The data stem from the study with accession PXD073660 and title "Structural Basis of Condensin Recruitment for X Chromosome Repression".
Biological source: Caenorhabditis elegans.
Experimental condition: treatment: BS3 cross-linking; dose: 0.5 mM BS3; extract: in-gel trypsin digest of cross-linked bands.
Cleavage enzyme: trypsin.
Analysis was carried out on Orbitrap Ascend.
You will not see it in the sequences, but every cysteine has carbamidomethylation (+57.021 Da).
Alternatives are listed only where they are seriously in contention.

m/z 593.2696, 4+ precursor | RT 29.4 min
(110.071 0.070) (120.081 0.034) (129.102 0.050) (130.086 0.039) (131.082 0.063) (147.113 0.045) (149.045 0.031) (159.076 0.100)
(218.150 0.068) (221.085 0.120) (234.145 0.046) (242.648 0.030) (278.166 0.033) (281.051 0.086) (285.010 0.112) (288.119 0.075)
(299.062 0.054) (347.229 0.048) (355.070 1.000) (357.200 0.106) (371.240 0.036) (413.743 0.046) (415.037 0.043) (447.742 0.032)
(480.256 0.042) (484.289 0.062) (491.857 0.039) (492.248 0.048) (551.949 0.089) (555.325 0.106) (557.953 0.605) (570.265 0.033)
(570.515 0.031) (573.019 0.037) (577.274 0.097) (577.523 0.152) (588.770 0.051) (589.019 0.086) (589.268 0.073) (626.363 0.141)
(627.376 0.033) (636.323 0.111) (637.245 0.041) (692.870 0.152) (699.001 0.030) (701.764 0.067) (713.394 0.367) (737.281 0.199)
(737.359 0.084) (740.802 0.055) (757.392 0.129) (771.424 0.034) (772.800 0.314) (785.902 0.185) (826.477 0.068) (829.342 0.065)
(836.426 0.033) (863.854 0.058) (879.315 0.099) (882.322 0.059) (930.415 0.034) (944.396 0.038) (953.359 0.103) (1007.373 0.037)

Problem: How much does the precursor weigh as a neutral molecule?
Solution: (m/z − 1.00728) × 4 = 2369.049 Da.

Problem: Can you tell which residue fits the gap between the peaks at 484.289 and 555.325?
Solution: The gap is 71.036, which matches alanine (A), residue mass 71.037.

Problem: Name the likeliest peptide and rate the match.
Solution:
#1 M(ox)EESRDDQHEEAALSAAHLSK (confidence 0.99)

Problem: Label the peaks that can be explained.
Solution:
713.39,y7
772.80,b13^2+
737.28,b12^2+
577.52,p-64^4+ isotope
626.36,y6
555.33,y5
357.20,y7^2+
879.32,b7
577.27,p-64^4+
589.02,p-17^4+
589.27,p-17^4+ isotope
110.07,immonium H
826.48,y8
701.76,b11^2+
829.34,b14^2+
484.29,y4
863.85,b15-18^2+
588.77,p-18^4+
129.10,y1-18
347.23,y3
234.15,y2
413.74,y8^2+
147.11,y1
637.25,b10^2+
491.86,b12^3+
130.09,y1-17
1007.37,b8
278.17,y5^2+
242.65,y4^2+

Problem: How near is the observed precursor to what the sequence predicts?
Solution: Calculated m/z 593.2711 implies an error of -2.6 ppm.

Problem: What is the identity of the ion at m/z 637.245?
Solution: That peak, m/z 637.245, is b10^2+: the first 10 residues (MEESRDDQHE), charge 2+.

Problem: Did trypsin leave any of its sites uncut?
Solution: 1 in total, after R5.